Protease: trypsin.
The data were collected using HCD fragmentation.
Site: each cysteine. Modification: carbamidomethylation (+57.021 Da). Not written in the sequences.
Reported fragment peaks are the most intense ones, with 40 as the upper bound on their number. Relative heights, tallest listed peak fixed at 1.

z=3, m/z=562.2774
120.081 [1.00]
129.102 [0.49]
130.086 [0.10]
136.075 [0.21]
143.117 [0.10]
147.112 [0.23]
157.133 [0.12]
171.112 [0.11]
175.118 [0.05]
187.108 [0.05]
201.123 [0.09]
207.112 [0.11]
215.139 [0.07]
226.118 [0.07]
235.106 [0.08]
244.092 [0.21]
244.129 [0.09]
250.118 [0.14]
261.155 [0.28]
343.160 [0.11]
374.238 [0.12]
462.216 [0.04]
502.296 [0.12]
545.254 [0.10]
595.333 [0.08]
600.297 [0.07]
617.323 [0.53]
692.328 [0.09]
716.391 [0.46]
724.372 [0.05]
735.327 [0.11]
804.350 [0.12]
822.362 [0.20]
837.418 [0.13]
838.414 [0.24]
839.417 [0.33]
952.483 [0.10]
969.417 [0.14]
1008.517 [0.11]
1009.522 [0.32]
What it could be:
1) NYKDVDSFVDQINK - secure
Mods: none | Calculated mass: 1683.8104 Da | Mass error: -0.0 ppm | Share of listed intensity explained: 67% | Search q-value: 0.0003 | Neutral mass: 1683.810 Da | Order not fixed by the main ion series: N1-D6
Identified fragments: y1 at 147.112 | y2 at 261.155 | y3 at 374.238 | y4 at 502.296 | y5 at 617.323 | y6 at 716.391 | b6 at 735.327 | b7 at 822.362 | y1-18 at 129.102 | y1-17 at 130.086 | y2-17 at 244.129 | y5-17 at 600.297 | b7-18 at 804.350 | a2 at 250.118 | int(SF-28) at 207.112 | int(SF) at 235.106 | int(DQ) at 244.092 | int(VDQ) at 343.160 | imm F at 120.081 | imm Y at 136.075